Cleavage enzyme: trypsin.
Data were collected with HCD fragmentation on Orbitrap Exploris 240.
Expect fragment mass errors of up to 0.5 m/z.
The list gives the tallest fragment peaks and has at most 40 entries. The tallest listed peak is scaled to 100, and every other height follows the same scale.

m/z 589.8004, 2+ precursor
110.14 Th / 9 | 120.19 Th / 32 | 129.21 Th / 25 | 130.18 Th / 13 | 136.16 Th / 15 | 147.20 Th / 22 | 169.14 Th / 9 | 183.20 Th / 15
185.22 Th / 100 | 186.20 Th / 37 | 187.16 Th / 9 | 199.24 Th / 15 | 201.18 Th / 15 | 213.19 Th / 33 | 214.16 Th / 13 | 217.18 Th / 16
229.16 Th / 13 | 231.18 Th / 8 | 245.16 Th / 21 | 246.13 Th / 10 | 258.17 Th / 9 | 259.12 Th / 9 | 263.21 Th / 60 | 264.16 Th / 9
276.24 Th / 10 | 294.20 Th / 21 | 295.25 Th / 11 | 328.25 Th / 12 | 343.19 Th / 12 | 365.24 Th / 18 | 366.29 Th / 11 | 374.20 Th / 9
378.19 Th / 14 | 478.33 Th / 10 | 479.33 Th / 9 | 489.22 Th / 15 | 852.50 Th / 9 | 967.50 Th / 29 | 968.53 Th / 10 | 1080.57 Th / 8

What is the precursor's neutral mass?
By the relation M = (m/z − 1.00728) × 2, M is 1177.586 Da.

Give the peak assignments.
y1 +K 147.20, y2 +F 294.20, y3 +A 365.24, y4 +L 478.33, b2 +VL 213.19, b3 +D 328.25, y1-H2O 129.21, y2-H2O 276.24, a2 185.22, immonium F 120.19

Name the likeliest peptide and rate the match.
VLDEEDLAFK [99%]

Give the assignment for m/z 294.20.
You are looking at y2 at m/z 294.20, which corresponds to the last 2 residues (FK), charge 1+.